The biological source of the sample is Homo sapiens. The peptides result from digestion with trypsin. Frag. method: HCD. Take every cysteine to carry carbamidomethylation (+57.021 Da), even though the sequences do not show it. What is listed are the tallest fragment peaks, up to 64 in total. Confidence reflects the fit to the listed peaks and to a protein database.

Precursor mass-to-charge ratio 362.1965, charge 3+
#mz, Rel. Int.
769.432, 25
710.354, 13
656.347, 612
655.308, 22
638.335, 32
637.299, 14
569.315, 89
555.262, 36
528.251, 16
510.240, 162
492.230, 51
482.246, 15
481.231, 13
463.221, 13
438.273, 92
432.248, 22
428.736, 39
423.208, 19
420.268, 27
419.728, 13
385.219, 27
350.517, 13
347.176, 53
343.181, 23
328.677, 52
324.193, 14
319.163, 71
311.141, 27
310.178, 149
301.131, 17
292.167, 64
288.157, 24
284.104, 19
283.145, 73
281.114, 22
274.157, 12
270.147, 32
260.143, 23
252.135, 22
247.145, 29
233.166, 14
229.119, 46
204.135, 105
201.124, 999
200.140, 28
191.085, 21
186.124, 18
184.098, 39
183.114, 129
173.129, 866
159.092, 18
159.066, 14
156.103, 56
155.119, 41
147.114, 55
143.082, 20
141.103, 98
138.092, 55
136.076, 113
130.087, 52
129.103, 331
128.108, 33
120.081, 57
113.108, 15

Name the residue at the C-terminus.
It is lysine (K).

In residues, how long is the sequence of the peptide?
It has 9 residues.

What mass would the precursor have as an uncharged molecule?
(m/z − 1.00728) × 3 = 1083.568 Da.

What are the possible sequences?
DLSLSMKYK, very strong, 99%

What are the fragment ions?
  201.124 a2
  656.347 y5
  129.103 y1-H2O
  510.240 int SMKY
  310.178 y2
  136.076 immonium Y
  438.273 y3
  569.315 y4
  292.167 y2-H2O
  147.114 y1
  347.176 int SMK
  130.087 y1-NH3
  328.677 y5++
  229.119 b2
  428.736 y7++
  638.335 y5-H2O
  385.219 y6++
  769.432 y6
  288.157 a3
  260.143 int MK
  423.208 int MKY
  419.728 y7-H2O++

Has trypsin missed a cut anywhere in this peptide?
1 left uncut: after K7.

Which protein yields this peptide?
WD repeat-containing protein 44 (WDR44, Q5JSH3), residues 773 to 781.